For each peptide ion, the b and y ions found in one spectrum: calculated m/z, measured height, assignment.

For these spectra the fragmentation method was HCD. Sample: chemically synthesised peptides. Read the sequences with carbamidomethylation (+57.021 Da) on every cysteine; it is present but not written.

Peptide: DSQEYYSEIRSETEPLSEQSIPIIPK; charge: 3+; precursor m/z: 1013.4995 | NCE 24
147.113 5 y1
203.066 2 b2
244.166 100 y2
284.197 2 y5++
331.125 7 b3
357.250 17 y3
448.284 1 y8++
460.167 30 b4
567.386 78 y5
623.231 19 b5
661.390 62 y12++
680.471 9 y6
725.911 4 y13++
744.318 3 b12++
767.503 19 y7
786.294 12 b6
794.842 3 b13++
859.363 7 b14++
873.326 3 b7
895.561 16 y8
907.889 3 b15++
962.523 15 y17++
964.431 6 b16++
1019.065 11 y18++
1024.604 14 y9
1072.469 2 b18++
1083.586 9 y19++
1111.636 27 y10
1115.453 5 b9
1127.102 28 y20++
1136.498 4 b19++
1180.014 5 b20++
1208.634 30 y21++
1224.720 5 y11
1236.556 5 b21++
1271.554 7 b10
1290.166 23 y22++
1321.773 31 y12
1341.625 3 b23++
1354.687 13 y23++
1450.815 3 y13
1487.629 7 b12
1551.863 2 y14
1588.676 6 b13
1717.719 32 b14
1927.856 2 b16

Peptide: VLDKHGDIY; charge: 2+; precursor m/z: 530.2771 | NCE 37
182.081 100 y1
213.160 34 b2
295.165 17 y2
328.187 8 b3
383.198 61 b7++
424.201 9 y7++
439.740 4 b8++
456.282 6 b4
480.743 16 y8++
593.341 4 b5
604.273 73 y5
650.362 10 b6
732.367 31 y6
765.389 92 b7
847.394 67 y7
878.473 16 b8
960.479 35 y8

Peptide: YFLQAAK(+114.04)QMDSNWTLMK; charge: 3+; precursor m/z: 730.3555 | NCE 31
147.113 33 y1
278.153 28 y2
311.139 100 b2
391.237 23 y3
424.223 11 b3
492.285 24 y4
623.319 7 b5
678.364 14 y5
694.356 9 b6
748.355 25 y11++
783.874 26 y12++
792.407 15 y6
819.392 32 y13++
879.439 42 y7
883.422 27 y14++
939.964 30 y15++
994.466 58 y8
1013.498 9 y16++
1125.507 49 y9
1253.565 34 y10
1495.703 8 y11